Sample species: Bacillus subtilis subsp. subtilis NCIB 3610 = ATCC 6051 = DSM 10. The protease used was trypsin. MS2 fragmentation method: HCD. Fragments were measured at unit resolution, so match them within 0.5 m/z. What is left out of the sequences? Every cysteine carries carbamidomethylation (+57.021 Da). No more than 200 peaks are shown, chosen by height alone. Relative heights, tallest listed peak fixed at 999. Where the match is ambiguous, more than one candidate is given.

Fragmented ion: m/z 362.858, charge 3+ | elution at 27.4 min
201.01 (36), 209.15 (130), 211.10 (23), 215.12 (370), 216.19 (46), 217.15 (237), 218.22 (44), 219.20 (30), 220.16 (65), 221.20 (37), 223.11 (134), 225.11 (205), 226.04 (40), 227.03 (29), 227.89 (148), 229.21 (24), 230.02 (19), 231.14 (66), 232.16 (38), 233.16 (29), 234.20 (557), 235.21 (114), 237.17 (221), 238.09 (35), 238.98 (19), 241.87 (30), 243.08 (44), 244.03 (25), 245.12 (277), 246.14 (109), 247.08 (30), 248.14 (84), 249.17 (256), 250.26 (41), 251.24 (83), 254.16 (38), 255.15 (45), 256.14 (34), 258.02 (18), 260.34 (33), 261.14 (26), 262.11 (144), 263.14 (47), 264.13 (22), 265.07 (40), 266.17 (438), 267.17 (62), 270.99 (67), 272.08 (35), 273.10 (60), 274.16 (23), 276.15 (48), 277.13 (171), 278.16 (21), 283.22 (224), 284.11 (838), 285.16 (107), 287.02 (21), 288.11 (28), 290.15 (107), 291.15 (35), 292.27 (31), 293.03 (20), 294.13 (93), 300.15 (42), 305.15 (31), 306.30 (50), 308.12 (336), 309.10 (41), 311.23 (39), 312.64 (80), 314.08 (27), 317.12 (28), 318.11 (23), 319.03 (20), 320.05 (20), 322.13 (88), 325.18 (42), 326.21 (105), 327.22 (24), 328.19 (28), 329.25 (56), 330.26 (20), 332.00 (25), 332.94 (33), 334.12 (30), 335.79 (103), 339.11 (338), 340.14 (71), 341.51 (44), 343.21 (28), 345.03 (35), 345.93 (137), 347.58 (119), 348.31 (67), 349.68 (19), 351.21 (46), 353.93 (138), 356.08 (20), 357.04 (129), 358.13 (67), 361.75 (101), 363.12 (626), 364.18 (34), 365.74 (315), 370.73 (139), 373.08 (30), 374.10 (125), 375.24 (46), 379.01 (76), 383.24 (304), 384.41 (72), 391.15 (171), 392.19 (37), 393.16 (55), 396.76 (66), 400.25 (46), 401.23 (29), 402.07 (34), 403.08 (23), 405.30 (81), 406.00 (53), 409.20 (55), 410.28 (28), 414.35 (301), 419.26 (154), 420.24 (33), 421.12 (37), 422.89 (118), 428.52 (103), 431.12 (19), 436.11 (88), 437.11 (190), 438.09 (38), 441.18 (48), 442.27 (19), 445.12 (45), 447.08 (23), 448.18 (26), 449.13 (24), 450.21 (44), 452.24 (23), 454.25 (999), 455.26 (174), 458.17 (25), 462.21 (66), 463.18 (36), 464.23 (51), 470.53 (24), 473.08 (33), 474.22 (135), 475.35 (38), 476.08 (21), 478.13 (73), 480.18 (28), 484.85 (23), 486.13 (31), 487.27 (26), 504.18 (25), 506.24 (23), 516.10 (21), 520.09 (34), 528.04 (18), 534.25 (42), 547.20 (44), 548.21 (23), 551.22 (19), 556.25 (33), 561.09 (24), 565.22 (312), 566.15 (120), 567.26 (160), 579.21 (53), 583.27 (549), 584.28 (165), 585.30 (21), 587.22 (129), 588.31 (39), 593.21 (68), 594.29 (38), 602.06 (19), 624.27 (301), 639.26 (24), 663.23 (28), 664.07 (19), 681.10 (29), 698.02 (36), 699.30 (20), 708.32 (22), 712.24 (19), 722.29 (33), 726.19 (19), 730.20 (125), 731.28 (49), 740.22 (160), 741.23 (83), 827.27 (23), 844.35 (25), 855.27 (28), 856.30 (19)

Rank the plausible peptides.
EINFEAVHK
Confidence in the match: very high, 99%
Lower-ranked matches: none

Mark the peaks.
284.11 [y2]; 383.24 [y3]; 454.25 [y4]; 227.89 [y4++]; 583.27 [y5]; 730.20 [y6]; 365.74 [y6++]; 844.35 [y7]; 422.89 [y7++]; 243.08 [b2]; 504.18 [b4]; 266.17 [y2-H2O]; 225.11 [b2-H2O]; 339.11 [b3-H2O]; 308.12 [b5-H2O++]; 215.12 [a2]; 384.41 [y3 isotope]; 455.26 [y4 isotope]; 584.28 [y5 isotope]; 731.28 [y6 isotope]

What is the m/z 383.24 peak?
m/z 383.24 = y3; the last 3 residues (VHK), charge 1+.

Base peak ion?
The peak at m/z 454.25 comes from y4, that is, the last 4 residues (AVHK), charge 1+.

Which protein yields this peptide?
Octanoyltransferase LipM (lipM, P54511), residues 60 to 68.